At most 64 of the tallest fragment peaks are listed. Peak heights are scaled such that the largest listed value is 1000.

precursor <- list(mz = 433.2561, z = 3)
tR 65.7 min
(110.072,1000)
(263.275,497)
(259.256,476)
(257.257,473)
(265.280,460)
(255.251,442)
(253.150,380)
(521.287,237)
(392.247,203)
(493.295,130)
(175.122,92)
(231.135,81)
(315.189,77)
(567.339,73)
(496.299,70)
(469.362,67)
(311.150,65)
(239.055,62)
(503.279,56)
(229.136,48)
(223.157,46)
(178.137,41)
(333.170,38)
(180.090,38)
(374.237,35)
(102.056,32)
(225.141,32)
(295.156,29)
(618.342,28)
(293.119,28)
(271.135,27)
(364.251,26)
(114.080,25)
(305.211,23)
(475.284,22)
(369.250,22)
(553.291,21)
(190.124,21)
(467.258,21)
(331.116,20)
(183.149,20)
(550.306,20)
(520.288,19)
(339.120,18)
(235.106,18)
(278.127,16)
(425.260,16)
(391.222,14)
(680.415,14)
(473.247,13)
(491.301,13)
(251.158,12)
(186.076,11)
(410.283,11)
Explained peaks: 175.122 [y1+ +R], 425.260 [y3+ +LH], 496.299 [y4+ +A], 567.339 [y5+ +A], 680.415 [y6+ +L], 392.247 [b1+ +(tmtpro)-S], 521.287 [b2+ +E], 618.342 [b3+ +P], 295.156 [y2-NH3+], 550.306 [y5-NH3+], 503.279 [b2-H2O+], 364.251 [a1+], 493.295 [a2+], 369.250 [internal-LAAL], 102.056 [imm(E)], 110.072 [imm(H)]
Candidate peptides:
- (tmtpro)-SEPLAALHR | near certain, 99%
PTMs: a TMTpro tag on the N-terminus
Molecular formula: C51[13C]7H97N15[15N]2O16
Calculated mass: 1296.7475 Da
Matched intensity: 35%
Bonds covered: 7 of 8
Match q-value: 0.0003
Neutral mass: 1296.746 Da

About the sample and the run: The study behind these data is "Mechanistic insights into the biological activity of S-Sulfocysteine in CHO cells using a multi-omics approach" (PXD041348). Species sampled: Cricetulus griseus. Sample conditions: run type: fraction series; strain: CHO-K1 GS; material: cells; extract: tryptic peptides, high pH reversed-phase fraction; fraction: fraction 2. Digestion: trypsin. Measurements were performed with timsTOF Pro as the instrument.